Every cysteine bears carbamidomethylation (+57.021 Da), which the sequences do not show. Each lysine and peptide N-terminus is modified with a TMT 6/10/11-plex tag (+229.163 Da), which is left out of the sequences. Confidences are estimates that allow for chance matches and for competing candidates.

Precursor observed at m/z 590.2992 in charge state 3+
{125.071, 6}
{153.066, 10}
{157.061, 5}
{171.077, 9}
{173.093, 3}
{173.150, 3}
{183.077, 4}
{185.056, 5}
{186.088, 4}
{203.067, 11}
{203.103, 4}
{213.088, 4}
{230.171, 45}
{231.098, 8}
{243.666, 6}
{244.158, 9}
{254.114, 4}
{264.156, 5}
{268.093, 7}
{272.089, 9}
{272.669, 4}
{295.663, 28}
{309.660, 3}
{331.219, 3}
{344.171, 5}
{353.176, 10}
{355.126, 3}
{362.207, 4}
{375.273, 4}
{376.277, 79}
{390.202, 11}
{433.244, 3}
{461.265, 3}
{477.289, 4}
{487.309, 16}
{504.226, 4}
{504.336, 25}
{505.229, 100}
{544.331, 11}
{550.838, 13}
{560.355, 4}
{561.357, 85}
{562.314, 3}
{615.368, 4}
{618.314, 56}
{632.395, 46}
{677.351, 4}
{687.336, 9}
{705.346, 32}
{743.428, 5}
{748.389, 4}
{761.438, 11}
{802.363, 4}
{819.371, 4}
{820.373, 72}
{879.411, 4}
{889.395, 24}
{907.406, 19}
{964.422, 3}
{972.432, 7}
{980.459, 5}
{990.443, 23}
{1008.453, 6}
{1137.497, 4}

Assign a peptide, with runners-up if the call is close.
CDISN[Deamidated]STEAGQK (confident)

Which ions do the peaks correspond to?
376.277 [y1 +K] | 504.336 [y2 +Q] | 561.357 [y3 +G] | 632.395 [y4 +A] | 761.438 [y5 +E] | 390.202 [b1 +C] | 505.229 [b2 +D] | 618.314 [b3 +I] | 705.346 [b4 +S] | 820.373 [b5 +N[Deamidated]] | 907.406 [b6 +S] | 1008.453 [b7 +T] | 1137.497 [b8 +E] | 487.309 [y2-NH3] | 244.158 [y2-NH3++] | 544.331 [y3-NH3] | 272.669 [y3-NH3++] | 615.368 [y4-NH3] | 743.428 [y5-H2O] | 687.336 [b4-H2O] | 802.363 [b5-H2O] | 889.395 [b6-H2O] | 990.443 [b7-H2O] | 362.207 [a1] | 677.351 [a4] | 879.411 [a6] | 980.459 [a7] | 185.056 [int. SN[Deamidated]-H2O] | 186.088 [int. GQ] | 203.067 [int. SN[Deamidated]] | 203.103 [int. TE-CO] | 213.088 [int. TE-H2O] | 231.098 [int. TE] | 230.171 [intact tag]